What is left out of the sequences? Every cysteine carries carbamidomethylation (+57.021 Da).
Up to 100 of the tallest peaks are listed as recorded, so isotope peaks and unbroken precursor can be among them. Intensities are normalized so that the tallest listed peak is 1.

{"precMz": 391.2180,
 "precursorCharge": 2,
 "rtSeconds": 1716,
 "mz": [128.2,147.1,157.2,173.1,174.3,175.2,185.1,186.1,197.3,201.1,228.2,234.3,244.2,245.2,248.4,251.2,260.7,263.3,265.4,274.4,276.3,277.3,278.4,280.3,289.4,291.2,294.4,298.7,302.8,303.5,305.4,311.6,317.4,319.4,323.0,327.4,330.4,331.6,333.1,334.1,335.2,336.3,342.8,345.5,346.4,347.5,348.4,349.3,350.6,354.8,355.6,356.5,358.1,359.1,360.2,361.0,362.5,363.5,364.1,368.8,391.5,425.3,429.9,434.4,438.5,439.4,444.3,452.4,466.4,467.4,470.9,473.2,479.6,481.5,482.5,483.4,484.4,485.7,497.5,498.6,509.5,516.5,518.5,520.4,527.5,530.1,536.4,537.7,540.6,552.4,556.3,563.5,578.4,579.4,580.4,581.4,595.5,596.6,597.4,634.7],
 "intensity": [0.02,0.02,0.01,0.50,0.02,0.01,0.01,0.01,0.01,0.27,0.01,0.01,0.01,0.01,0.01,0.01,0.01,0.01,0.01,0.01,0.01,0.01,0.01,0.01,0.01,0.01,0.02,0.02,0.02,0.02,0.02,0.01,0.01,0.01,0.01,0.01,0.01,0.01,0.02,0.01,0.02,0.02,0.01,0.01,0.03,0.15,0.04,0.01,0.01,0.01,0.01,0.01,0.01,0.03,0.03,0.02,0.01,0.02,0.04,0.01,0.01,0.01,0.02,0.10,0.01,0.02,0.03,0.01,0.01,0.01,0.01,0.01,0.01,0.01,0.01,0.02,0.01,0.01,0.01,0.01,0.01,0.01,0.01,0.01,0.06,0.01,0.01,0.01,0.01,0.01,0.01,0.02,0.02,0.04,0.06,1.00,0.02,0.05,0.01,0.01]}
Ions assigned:
mz,ion
347.5,y3 +VTK
434.4,y4 +S
581.4,y5 +F
201.1,b2 +SL
173.1,a2
Match: SLFSVTK (95%)
Molecular formula: C36H60N8O11 | Calculated monoisotopic mass: 780.4382 Da | Precursor error: -21.4 ppm | Matched intensity: 60% | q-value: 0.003 | Neutral mass: 780.421 Da | Cleavage: one end was not made by the enzyme

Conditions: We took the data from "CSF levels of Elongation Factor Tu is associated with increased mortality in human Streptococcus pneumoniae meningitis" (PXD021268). Organism(s): Homo sapiens. Experimental condition: material: cerebrospinal fluid; clinical group: pneumococcal meningitis; time: hospital admission, before antibiotics. The protein sample was treated with trypsin for digestion. Instrument = LTQ Orbitrap; fragmentation = CID. Fragment m/z values are accurate only to about 0.5.